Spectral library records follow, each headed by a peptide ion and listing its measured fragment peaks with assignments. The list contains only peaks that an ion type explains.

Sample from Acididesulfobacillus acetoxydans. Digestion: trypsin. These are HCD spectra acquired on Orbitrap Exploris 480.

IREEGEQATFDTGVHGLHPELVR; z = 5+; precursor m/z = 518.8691
```text
101.071 15 "imm(Q)"
102.055 22 "imm(E)"
110.072 23 "imm(H)"
120.081 100 "imm(F)"
191.119 96 "b3-H2O^2"
307.189 29 "y5^2"
477.259 15 "y13^3"
526.282 30 "y14^3"
528.280 16 "b4"
529.299 39 "y9^2"
559.967 14 "y15^3"
585.304 37 "b5"
607.348 35 "y11^2"
657.870 41 "y12^2"
686.347 14 "a6"
714.344 49 "b6"
715.379 59 "y13^2"
788.924 24 "y14^2"
842.405 15 "b7"
```
Chance of being right: 0.99

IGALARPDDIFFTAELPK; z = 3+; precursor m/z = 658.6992
```text
120.081 100 "imm(F)"
129.103 18 "y1-H2O"
143.119 8 "a2"
147.113 11 "y1"
171.114 35 "b2"
226.156 12 "y2-H2O"
242.151 20 "b3"
244.167 80 "y2"
302.138 7 "internal TAE"
357.252 15 "y3"
449.208 7 "internal FTAE"
455.244 15 "b9^2"
486.296 7 "y4"
557.333 13 "y5"
805.451 33 "y7"
810.429 18 "y14^2"
866.968 12 "y15^2"
867.475 14 "y15^2 M+1"
902.489 18 "y16^2"
909.484 63 "b9"
922.497 7 "y17-NH3^2"
931.002 59 "y17^2"
931.503 95 "y17^2 M+1"
952.515 17 "y8"
1022.567 36 "b10"
1169.631 16 "b11"
```
Chance of being right: 0.99

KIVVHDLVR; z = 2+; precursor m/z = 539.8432
```text
101.108 30 "a1"
110.072 22 "imm(H)"
175.120 42 "y1"
320.183 10 "y5^2"
387.275 18 "y3"
419.254 23 "y7^2"
475.799 13 "y8^2"
639.360 61 "y5"
738.432 60 "y6"
837.500 100 "y7"
```
Chance of being right: 0.99

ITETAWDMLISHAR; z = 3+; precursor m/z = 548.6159
```text
104.054 20 "imm(M)"
159.093 37 "imm(W)"
175.121 22 "y1"
187.146 54 "a2"
197.130 22 "b2-H2O"
215.141 30 "b2"
231.099 28 "internal TE"
383.218 18 "y3"
470.251 97 "y4"
564.789 24 "y9^2"
583.334 78 "y5"
696.422 64 "y6"
817.378 52 "b7"
827.459 58 "y7"
942.488 100 "y8"
1128.577 59 "y9"
```
Chance of being right: 0.99

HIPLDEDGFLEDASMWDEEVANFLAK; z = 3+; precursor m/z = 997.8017
```text
120.081 40 "imm(F)"
129.102 31 "y1-H2O"
147.114 35 "y1"
159.093 65 "imm(W)"
218.150 41 "y2"
223.156 54 "a2"
251.152 62 "b2"
358.166 41 "internal LDE"
478.301 30 "y4"
569.286 31 "b10^2"
592.355 56 "y5"
663.387 78 "y6"
762.460 46 "y7"
877.410 40 "b8"
891.487 38 "y8"
1020.554 43 "y9"
1024.477 100 "b9"
1135.572 72 "y10"
1136.574 76 "y10 M+1"
1137.578 77 "b10"
1303.649 31 "y11-H2O"
1321.655 59 "y11"
1322.665 80 "y11 M+1"
1452.683 38 "b13"
1453.692 43 "b13 M+1"
1521.695 50 "b14-H2O"
1670.727 34 "b15"
```
Chance of being right: 0.99